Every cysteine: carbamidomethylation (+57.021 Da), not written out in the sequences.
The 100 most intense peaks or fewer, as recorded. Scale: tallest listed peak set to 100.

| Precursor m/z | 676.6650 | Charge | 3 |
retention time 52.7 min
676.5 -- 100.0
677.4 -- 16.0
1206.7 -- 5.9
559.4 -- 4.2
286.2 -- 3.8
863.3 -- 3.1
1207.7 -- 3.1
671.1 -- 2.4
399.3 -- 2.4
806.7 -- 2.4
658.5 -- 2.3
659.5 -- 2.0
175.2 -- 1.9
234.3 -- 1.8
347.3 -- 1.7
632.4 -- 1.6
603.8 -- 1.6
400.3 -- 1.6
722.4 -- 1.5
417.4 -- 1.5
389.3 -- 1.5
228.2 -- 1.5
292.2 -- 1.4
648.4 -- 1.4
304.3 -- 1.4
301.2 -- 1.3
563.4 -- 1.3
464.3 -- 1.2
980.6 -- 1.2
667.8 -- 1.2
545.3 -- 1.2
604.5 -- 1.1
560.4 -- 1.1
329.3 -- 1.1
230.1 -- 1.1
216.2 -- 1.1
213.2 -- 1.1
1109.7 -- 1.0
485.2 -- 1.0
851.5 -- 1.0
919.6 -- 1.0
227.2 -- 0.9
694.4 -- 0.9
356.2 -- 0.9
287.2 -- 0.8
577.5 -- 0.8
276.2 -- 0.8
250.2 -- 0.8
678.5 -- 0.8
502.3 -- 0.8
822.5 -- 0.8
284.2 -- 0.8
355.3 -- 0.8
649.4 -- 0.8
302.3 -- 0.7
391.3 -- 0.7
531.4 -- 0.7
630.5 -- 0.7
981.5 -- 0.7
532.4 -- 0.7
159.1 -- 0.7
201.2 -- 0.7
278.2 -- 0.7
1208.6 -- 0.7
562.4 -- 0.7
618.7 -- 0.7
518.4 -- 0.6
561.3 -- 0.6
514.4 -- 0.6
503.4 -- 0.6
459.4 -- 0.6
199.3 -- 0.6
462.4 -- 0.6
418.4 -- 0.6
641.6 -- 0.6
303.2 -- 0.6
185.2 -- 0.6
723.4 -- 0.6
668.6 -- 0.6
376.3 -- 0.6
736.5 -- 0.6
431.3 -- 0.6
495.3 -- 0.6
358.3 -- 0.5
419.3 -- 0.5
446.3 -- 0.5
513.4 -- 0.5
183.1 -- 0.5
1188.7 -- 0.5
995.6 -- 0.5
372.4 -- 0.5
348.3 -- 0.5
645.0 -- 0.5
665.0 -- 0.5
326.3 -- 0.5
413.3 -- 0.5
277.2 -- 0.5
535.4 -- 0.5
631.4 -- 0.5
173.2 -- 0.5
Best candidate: (fo)-FKLNYKPEEEYPDLSK
Posterior probability: 80%
Runners-up: FK(fo)LNYKPEEEYPDLSK, 5%
The fragments leave the site open.
Source protein: Creatine kinase M-type (CKM, P06732)
Protein's organism: Homo sapiens
Ion assignments, taking the likeliest candidate: y10 = 1206.7, y5 = 559.4, b2-18 = 286.2, y14^2+ = 863.3, y10 13C = 1207.7, prec-18^3+ = 671.1, b3-18 = 399.3, y13^2+ = 806.7, y2 = 234.3, y3 = 347.3, y10^2+ = 603.8, y6 = 722.4, b3 = 417.4, a3 = 389.3, b2 = 304.3, y8 = 980.6, y5 13C = 560.4, y3-18 = 329.3, y2-18 = 216.2, y9 = 1109.7, y7 = 851.5, b7 = 919.6, b5 = 694.4, a2 = 276.2, b6 = 822.5, b4 = 531.4, y8 13C = 981.5, b4-17 = 514.4, y4 = 462.4, y6 13C = 723.4, b4-18 = 513.4

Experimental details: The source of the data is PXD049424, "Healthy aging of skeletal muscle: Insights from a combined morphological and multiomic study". The sample was prepared from Homo sapiens. Sample conditions: material: skeletal muscle biopsy; clinical group: healthy (no neuromuscular disorder); extract: whole tissue protein lysate, tryptic digest. Protease: trypsin. Acquisition: HCD on Orbitrap Fusion Lumos. Expect fragment mass errors of up to 0.5 m/z.